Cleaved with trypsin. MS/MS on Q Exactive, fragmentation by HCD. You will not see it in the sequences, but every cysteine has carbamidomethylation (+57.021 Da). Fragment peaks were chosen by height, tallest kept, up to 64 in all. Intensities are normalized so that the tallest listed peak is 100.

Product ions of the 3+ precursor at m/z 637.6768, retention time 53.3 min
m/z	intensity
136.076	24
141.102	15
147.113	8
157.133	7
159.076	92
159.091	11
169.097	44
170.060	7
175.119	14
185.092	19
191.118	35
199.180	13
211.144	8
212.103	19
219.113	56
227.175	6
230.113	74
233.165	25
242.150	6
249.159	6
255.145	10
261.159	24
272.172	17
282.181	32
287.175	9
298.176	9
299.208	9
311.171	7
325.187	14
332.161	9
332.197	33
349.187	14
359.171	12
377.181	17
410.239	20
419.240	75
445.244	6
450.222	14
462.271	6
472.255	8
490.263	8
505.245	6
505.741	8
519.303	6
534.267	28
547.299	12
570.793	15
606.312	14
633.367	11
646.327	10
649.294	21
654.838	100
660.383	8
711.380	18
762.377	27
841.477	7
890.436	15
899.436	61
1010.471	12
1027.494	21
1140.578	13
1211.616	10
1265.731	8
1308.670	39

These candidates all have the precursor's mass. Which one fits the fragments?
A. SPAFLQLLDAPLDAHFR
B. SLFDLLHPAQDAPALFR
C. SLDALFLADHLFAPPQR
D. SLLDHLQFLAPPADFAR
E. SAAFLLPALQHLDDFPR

Pick E, SAAFLLPALQHLDDFPR. Ion matches (b and y): 2 for A, 3 for B, 1 for C, 1 for D and 20 for E.

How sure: near certain
Fragment assignments: 654.838: y11++; 159.076: b2; 419.240: y3; 230.113: b3; 899.436: y7; 219.113: internal-AF; 169.097: internal-PA; 1308.670: y11; 191.118: internal-AF-CO; 332.197: internal-AFL; 282.181: internal-LPA; 534.267: y4; 762.377: y6; 233.165: internal-FL-CO; 261.159: internal-FL; 649.294: y5; 1027.494: y8; 410.239: internal-PALQ; 212.103: b3-H2O; 711.380: y12++; 272.172: y2; 377.181: b4; 570.793: y9++; 141.102: internal-PA-CO; 175.119: y1; 349.187: a4; 450.222: y7++; 606.312: y10++; 199.180: internal-LL-CO; 1140.578: y9; 359.171: b4-H2O; 547.299: internal-PALQH; 1010.471: y8-NH3; 255.145: y2-NH3; 646.327: y11-NH3++; 1211.616: y10; 211.144: internal-LP; 660.383: internal-PALQHL; 490.263: b5; 472.255: b5-H2O; 505.741: y8-NH3++; 505.245: y8-H2O++; 242.150: internal-LQ; 462.271: a5; 227.175: internal-LL